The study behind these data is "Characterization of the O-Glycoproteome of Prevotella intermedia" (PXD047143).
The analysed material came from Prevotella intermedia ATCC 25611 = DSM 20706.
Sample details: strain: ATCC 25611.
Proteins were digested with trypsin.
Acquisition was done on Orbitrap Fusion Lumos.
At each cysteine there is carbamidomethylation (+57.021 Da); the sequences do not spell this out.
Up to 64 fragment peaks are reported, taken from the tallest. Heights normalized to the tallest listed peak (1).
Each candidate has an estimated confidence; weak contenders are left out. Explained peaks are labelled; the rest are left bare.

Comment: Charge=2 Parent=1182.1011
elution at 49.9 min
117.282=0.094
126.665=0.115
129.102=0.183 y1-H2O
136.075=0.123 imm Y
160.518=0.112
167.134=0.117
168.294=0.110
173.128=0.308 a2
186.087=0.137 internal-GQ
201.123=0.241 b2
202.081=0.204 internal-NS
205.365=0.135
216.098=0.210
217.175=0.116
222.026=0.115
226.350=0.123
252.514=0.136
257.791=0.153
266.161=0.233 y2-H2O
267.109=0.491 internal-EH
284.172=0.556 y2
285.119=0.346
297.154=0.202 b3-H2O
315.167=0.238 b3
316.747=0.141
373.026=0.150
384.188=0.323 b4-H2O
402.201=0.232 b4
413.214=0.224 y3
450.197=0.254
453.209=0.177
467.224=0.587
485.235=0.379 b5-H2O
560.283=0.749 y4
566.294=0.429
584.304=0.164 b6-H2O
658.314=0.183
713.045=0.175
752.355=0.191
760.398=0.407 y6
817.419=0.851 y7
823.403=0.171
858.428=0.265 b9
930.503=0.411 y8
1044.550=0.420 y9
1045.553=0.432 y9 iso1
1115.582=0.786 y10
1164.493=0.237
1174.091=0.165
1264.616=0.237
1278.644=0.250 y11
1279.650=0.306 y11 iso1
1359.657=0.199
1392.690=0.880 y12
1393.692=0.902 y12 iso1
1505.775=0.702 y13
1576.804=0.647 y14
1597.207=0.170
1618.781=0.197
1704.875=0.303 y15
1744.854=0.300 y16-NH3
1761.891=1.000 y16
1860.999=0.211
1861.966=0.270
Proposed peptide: SLNSTVGQAINYANLGSIFEHK
How sure: 0.65
Could also be: SLNSTVGQAINYANIGSIFEHK (confidence 0.35)
The sequence fits with Ile and with Leu.